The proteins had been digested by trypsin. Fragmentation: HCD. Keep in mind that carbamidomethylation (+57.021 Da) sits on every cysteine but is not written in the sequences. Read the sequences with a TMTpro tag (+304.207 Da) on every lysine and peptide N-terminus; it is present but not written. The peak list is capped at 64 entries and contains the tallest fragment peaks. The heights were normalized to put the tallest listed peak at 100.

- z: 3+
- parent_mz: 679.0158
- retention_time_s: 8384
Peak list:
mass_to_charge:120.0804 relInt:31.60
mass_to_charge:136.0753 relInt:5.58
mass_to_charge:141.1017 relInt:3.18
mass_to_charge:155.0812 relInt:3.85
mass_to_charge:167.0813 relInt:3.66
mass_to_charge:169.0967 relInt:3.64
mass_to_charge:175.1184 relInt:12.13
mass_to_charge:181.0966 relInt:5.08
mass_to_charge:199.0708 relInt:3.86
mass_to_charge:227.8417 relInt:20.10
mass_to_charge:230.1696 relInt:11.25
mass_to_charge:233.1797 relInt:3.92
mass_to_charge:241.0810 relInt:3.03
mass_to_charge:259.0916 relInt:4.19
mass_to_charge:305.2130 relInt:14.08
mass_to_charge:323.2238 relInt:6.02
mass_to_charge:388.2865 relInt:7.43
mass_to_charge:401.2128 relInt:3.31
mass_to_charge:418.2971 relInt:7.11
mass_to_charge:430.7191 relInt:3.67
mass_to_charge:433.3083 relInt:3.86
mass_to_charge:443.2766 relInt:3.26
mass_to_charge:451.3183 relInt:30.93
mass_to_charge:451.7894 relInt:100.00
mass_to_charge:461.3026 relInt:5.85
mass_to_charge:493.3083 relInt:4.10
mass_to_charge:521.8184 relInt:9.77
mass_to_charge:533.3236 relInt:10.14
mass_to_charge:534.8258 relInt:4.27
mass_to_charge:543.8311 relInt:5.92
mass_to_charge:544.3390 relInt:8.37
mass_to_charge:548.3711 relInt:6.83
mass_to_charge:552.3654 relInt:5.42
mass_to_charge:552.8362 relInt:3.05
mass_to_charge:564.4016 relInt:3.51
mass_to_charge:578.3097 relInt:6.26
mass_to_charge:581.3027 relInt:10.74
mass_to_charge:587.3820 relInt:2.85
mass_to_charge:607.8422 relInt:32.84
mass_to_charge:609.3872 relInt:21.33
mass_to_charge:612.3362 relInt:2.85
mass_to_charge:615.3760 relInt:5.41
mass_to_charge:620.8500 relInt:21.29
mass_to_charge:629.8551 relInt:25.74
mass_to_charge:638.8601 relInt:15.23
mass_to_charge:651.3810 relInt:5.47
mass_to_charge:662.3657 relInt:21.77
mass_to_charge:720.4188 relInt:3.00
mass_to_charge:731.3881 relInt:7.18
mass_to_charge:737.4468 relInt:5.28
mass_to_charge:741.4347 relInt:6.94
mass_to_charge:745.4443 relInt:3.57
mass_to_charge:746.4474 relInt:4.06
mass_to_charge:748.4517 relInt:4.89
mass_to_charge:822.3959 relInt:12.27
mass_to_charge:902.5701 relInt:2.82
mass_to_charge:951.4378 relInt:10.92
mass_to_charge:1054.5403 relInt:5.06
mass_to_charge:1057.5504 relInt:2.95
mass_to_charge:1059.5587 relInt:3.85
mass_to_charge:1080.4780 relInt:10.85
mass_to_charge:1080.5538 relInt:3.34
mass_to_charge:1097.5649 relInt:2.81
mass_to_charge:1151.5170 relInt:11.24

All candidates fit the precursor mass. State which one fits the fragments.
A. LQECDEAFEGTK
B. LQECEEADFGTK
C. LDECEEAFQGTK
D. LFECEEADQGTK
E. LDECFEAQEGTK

Chosen: C (LDECEEAFQGTK). Ion matches (b and y): 4 for A, 4 for B, 11 for C, 5 for D and 7 for E.

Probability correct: 99%
Assigned peaks:
120.0804	immonium F
451.3183	y1
662.3657	b3
609.3872	y3
305.2130	tag ion
822.3959	b4
1151.5170	b7
951.4378	b5
1080.4780	b6
533.3236	b2
418.2971	b1
552.3654	y2
737.4468	y4
433.3083	y1-18
720.4188	y4-17